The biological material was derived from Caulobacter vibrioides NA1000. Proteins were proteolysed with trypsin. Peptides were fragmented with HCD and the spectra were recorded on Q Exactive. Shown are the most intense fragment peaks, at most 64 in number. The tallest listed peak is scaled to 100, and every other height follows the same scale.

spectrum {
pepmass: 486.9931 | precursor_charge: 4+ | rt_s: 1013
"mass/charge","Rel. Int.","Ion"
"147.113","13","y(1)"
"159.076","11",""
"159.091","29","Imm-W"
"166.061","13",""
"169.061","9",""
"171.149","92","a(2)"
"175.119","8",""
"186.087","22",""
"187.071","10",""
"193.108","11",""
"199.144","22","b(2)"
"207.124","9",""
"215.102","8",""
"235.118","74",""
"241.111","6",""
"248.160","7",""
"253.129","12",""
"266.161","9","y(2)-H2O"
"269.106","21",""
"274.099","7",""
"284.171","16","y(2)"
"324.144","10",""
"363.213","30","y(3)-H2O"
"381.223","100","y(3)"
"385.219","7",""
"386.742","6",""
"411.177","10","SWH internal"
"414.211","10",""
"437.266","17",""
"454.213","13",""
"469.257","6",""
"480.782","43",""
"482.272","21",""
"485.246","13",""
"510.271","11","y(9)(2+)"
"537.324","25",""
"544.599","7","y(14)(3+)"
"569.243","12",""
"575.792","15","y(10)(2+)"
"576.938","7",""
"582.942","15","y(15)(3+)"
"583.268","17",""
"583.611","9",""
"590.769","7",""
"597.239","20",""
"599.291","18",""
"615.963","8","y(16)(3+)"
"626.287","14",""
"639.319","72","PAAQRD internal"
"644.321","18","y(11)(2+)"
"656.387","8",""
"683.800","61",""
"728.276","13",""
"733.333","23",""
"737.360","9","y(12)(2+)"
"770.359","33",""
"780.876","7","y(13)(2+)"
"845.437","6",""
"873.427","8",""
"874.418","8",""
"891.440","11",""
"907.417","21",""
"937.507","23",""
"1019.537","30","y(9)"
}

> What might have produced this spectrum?
VVDASWHMPAAQRDPHK
Probability: 99%

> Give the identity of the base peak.
The peak at m/z 381.223 comes from y(3), that is, the last 3 residues (PHK), charge 1+.